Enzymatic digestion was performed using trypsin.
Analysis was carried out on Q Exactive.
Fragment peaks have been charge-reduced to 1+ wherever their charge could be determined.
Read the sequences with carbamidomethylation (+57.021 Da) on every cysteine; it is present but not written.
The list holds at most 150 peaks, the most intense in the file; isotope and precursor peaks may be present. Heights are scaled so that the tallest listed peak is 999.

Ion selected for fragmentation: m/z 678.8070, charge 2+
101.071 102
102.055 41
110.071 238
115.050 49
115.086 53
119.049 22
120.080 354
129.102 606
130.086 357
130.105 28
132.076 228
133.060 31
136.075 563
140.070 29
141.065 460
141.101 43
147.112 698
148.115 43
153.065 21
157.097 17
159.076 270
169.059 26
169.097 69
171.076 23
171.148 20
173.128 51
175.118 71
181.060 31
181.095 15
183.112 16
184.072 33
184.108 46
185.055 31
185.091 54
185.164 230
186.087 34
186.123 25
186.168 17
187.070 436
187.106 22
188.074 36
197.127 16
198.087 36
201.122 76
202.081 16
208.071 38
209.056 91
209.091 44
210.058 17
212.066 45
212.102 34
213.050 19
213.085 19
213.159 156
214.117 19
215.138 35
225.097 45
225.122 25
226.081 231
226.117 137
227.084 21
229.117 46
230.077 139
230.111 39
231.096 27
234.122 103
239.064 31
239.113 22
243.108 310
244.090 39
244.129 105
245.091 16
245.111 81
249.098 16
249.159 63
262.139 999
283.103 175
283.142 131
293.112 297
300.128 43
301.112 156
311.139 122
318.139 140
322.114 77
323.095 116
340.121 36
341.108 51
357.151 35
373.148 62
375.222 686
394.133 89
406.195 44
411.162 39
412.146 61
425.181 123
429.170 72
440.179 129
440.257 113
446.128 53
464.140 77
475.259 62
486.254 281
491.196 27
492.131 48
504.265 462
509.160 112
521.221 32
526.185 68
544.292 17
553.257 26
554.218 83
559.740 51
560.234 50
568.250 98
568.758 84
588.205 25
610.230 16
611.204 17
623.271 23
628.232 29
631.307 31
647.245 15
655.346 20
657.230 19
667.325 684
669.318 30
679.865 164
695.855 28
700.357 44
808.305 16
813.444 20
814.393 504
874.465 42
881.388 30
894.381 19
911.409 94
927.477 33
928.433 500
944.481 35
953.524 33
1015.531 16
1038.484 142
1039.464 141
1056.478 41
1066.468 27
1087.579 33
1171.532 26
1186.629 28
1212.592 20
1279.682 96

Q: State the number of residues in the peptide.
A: The peptide is 11 residues long.

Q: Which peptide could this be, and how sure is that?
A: {"ADNQNFYELDK": "99%"}

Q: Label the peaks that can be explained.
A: imm Q at 101.071 | imm E at 102.055 | imm F at 120.080 | y1-H2O at 129.102 | y1-NH3 at 130.086 | y1-H2O 13C at 130.105 | imm Y at 136.075 | y1 at 147.112 | y1 13C at 148.115 | a2 at 159.076 | b2-H2O at 169.059 | b2 at 187.070 | b2 13C at 188.074 | int(LD-CO) at 201.122 | int(DN-CO) at 202.081 | int(LD) at 229.117 | int(DN) at 230.077 | int(NQ) at 243.108 | y2-H2O at 244.129 | y2-NH3 at 245.111 | y2 at 262.139 | b3-H2O at 283.103 | int(FY-CO) at 283.142 | int(YE) at 293.112 | b3 at 301.112 | int(FY) at 311.139 | int(NQN) at 357.151 | y3 at 375.222 | int(YEL) at 406.195 | b4-H2O at 411.162 | b4-NH3 at 412.146 | int(NFY) at 425.181 | b4 at 429.170 | int(FYE) at 440.179 | y4-H2O at 486.254 | y4 at 504.265 | int(YELD) at 521.221 | b5-NH3 at 526.185 | int(NFYE) at 554.218 | y5 at 667.325 | y6 at 814.393 | y7-NH3 at 911.409 | y7 at 928.433 | y8-H2O at 1038.484 | y8-NH3 at 1039.464